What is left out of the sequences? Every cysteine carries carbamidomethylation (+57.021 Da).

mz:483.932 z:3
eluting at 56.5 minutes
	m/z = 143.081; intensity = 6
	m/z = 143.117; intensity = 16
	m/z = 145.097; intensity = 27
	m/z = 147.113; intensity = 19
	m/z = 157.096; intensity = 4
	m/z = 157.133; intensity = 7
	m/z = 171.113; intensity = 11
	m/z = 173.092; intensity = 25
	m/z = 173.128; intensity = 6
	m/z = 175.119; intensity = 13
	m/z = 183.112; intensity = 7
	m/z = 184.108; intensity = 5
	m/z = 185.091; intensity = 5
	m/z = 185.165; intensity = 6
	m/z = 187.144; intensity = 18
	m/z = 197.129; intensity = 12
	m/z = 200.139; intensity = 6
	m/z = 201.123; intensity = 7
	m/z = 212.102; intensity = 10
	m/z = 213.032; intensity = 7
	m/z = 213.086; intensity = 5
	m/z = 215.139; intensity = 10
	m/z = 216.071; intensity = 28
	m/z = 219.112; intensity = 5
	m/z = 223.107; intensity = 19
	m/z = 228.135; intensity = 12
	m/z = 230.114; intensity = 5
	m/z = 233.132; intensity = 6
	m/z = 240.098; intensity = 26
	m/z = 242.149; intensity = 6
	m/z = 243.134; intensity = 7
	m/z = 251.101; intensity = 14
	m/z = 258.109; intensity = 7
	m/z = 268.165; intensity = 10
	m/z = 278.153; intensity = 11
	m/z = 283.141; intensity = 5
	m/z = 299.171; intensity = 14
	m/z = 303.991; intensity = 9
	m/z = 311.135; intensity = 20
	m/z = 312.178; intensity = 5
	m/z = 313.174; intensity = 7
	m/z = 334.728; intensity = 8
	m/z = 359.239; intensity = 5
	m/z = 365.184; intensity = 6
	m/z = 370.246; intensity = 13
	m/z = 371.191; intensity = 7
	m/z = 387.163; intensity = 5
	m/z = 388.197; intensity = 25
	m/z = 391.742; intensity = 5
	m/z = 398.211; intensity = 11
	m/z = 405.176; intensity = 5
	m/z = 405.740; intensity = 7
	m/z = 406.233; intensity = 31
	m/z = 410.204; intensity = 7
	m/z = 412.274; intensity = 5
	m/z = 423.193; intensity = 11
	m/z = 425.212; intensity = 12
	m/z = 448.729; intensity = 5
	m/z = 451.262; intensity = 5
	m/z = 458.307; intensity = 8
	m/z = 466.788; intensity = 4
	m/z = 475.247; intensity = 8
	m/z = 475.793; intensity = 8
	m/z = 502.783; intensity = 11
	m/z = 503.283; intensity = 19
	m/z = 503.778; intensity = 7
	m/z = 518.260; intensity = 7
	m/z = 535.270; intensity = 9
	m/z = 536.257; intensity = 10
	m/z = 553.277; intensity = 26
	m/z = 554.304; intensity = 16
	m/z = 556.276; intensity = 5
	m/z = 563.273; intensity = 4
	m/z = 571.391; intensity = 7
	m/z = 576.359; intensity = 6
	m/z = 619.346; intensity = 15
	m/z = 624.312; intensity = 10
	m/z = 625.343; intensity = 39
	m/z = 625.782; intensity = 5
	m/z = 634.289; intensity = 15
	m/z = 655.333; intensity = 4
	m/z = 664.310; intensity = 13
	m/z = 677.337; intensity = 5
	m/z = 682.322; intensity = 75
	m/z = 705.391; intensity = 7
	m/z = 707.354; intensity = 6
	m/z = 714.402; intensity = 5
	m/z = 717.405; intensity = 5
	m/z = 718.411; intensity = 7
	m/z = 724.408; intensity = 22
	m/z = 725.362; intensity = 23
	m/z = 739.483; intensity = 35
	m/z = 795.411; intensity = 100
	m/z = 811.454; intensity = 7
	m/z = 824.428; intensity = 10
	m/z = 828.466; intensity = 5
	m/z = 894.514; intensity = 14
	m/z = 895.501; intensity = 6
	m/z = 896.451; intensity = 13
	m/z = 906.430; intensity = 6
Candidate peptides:
1) EQAVQVAVAELHR (99%)
Calculated mass: 1448.7736 Da | Explained intensity: 18% | Organism: Bos taurus | Residues whose order the peaks leave open: E1-Q2, A3-Q5, E10-L11
Ions assigned: y1 175.119 | a2 230.114 | b2-H2O 240.098 | b2 258.109 | b3-H2O 311.135 | y2 312.178 | y5^2 313.174 | b4-H2O 410.204 | y9-H2O^2 502.783 | y9-NH3^2 503.283 | y4 554.304 | b5 556.276 | y5 625.343 | b6 655.333 | y6 724.408 | y8 894.514
Probable second peptide in the scan: QTPALVALR (2+), giving y3 359.239 | y4 458.307 | y5 571.391 | y7 739.483

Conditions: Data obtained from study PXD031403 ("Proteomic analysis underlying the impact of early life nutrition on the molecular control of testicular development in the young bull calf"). Sampled organism(s): Bos taurus. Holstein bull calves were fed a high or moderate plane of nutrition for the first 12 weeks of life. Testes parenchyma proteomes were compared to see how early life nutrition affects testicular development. Sample details: material: testes parenchyma. Protein cleavage by trypsin. Acquired on Q Exactive with HCD.